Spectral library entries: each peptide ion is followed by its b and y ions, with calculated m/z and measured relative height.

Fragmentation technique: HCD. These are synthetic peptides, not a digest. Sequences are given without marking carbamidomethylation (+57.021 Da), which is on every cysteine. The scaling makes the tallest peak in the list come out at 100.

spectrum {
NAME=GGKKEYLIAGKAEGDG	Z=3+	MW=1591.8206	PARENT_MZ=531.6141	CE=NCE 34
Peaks
115.050 | 4% [b2]
186.124 | 23% [b4++]
191.066 | 9% [y2]
243.145 | 5% [b3]
248.088 | 5% [y3]
332.177 | 6% [b6++]
352.664 | 2% [y8++]
371.240 | 8% [b4]
377.130 | 3% [y4]
388.719 | 32% [b7++]
409.206 | 1% [y9++]
445.261 | 10% [b8++]
448.167 | 8% [y5]
480.779 | 2% [b9++]
500.283 | 14% [b5]
509.290 | 1% [b10++]
576.262 | 11% [y6]
608.856 | 2% [b12++]
633.284 | 53% [y7]
663.346 | 21% [b6]
673.377 | 2% [b13++]
675.849 | 1% [y13++]
701.888 | 2% [b14++]
704.321 | 100% [y8]
759.402 | 5% [b15++]
776.430 | 51% [b7]
817.405 | 20% [y9]
889.514 | 5% [b8]
930.489 | 1% [y10]
960.551 | 1% [b9]
1017.573 | 1% [b10]
}

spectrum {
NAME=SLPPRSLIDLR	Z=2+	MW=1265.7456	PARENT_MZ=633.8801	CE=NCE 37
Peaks
175.119 | 23% [y1]
201.123 | 8% [b2]
288.203 | 100% [y2]
485.296 | 1% [y8++]
533.822 | 6% [y9++]
551.330 | 2% [b5]
638.362 | 1% [b6]
716.430 | 3% [y6]
751.446 | 1% [b7]
864.530 | 1% [b8]
969.584 | 1% [y8]
979.557 | 52% [b9]
1092.641 | 1% [b10]
}

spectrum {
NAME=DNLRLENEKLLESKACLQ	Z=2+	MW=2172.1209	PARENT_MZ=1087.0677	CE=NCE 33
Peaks
147.076 | 85% [y1]
230.077 | 55% [b2]
260.160 | 42% [y2]
420.191 | 13% [y3]
499.262 | 46% [b4]
612.346 | 19% [b5]
613.330 | 45% [b10++]
619.323 | 26% [y5]
669.872 | 16% [b11++]
706.355 | 24% [y6]
741.389 | 49% [b6]
835.398 | 15% [y7]
841.957 | 23% [b14++]
855.432 | 31% [b7]
877.476 | 38% [b15++]
948.482 | 25% [y8]
957.491 | 40% [b16++]
984.474 | 100% [b8]
1014.033 | 18% [b17++]
}

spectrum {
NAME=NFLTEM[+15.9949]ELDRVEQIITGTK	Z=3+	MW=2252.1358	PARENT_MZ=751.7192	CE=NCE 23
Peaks
147.113 | 2% [y1]
262.119 | 36% [b2]
305.182 | 2% [y3]
375.203 | 28% [b3]
406.230 | 3% [y4]
476.250 | 6% [b4]
519.314 | 3% [y5]
572.838 | 3% [y10++]
605.293 | 1% [b5]
630.351 | 6% [y11++]
632.398 | 3% [y6]
633.295 | 6% [b10++]
682.829 | 3% [b11++]
686.893 | 3% [y12++]
747.351 | 4% [b12++]
751.415 | 40% [y13++]
760.456 | 7% [y7]
811.380 | 3% [b13++]
824.932 | 11% [y14++]
867.922 | 2% [b14++]
889.454 | 27% [y15++]
924.464 | 1% [b15++]
939.977 | 100% [y16++]
974.988 | 1% [b16++]
994.455 | 1% [b8]
996.520 | 95% [y17++]
1054.022 | 1% [b18++]
1070.054 | 2% [y18++]
}

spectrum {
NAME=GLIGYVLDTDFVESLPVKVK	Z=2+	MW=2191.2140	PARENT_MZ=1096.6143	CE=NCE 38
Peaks
147.113 | 5% [y1]
171.113 | 18% [b2]
246.181 | 12% [y2]
284.197 | 12% [b3]
341.218 | 22% [b4]
374.276 | 29% [y3]
504.282 | 11% [b5]
570.397 | 100% [y5]
603.350 | 8% [b6]
683.481 | 8% [y6]
770.513 | 17% [y7]
899.556 | 15% [y8]
998.624 | 8% [y9]
1145.693 | 10% [y10]
1260.720 | 4% [y11]
1361.767 | 9% [y12]
1476.794 | 12% [y13]
1589.879 | 12% [y14]
1688.947 | 3% [y15]
}

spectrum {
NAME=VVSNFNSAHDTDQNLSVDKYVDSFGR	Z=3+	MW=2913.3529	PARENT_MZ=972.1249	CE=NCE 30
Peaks
175.119 | 8% [y1]
199.144 | 53% [b2]
232.140 | 6% [y2]
286.176 | 14% [b3]
379.209 | 7% [y3]
400.219 | 4% [b4]
466.241 | 100% [y4]
486.251 | 28% [y8++]
543.764 | 9% [y9++]
547.287 | 15% [b5]
581.268 | 38% [y5]
593.299 | 6% [y10++]
636.815 | 21% [y11++]
661.330 | 3% [b6]
680.336 | 47% [y6]
693.357 | 12% [y12++]
708.313 | 2% [b13++]
748.362 | 2% [b7]
750.378 | 4% [y13++]
765.334 | 12% [b14++]
814.407 | 19% [y14++]
821.876 | 7% [b15++]
843.400 | 85% [y7]
871.921 | 4% [y15++]
922.445 | 18% [y16++]
956.458 | 7% [b9]
971.495 | 51% [y8]
979.958 | 30% [y17++]
1048.488 | 51% [y18++]
1071.485 | 8% [b10]
1084.006 | 23% [y19++]
1086.521 | 64% [y9]
1118.019 | 3% [b20++]
1127.522 | 31% [y20++]
1172.533 | 3% [b11]
1184.544 | 38% [y21++]
1225.067 | 6% [b22++]
1258.078 | 12% [y22++]
1272.622 | 59% [y11]
1287.560 | 14% [b12]
1358.615 | 38% [y24++]
1385.706 | 10% [y12]
1499.749 | 6% [y13]
1529.661 | 6% [b14]
1627.807 | 6% [y14]
}

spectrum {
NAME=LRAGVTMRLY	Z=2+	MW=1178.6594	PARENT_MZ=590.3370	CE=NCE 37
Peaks
182.081 | 30% [y1]
249.163 | 1% [b5++]
270.192 | 20% [b2]
295.165 | 10% [y2]
299.687 | 4% [b6++]
341.230 | 3% [b3]
398.251 | 2% [b4]
443.258 | 63% [b8++]
451.266 | 4% [y3]
497.319 | 18% [b5]
499.800 | 6% [b9++]
533.795 | 11% [y9++]
582.307 | 10% [y4]
598.367 | 31% [b6]
683.354 | 26% [y5]
729.408 | 20% [b7]
782.423 | 7% [y6]
839.444 | 36% [y7]
910.482 | 100% [y8]
}